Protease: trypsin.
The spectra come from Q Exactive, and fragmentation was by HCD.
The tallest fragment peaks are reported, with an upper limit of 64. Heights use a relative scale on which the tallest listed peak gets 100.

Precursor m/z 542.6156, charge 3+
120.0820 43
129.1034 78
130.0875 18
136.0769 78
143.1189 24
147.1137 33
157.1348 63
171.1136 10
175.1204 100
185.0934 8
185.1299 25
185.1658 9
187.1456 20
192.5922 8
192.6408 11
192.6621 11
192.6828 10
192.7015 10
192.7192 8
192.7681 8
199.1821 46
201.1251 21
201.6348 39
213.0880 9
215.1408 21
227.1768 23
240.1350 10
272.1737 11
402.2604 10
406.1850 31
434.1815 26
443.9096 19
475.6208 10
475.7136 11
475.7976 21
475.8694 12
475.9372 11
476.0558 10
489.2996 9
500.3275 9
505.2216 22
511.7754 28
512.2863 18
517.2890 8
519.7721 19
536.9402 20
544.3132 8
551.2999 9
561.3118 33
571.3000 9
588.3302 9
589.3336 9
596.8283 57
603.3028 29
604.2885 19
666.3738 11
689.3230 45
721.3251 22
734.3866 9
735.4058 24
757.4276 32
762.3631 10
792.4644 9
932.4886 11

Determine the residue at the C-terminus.
Arginine, R.

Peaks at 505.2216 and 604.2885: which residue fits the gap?
That is a gap of 99.0669, so it matches valine (V) (residue mass 99.0684).

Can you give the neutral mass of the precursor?
1624.825 Da. Working: subtract the proton mass 1.00728 from the m/z, then multiply by 3.

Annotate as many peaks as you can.
175.1204 = y1, 402.2604 = y3, 201.6348 = y3(2+), 517.2890 = y4, 588.3302 = y5, 511.7754 = y9(2+), 561.3118 = y10(2+), 596.8283 = y11(2+), 443.9096 = y12(3+), 434.1815 = b4, 505.2216 = b5, 604.2885 = b6, 762.3631 = b8, 571.3000 = y5-NH3, 406.1850 = a4, 536.9402 = precursor-NH3(3+), 136.0769 = imm(Y)

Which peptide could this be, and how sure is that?
[-17.0265]-QGQHAVSAYLADARR [very strong, 99%]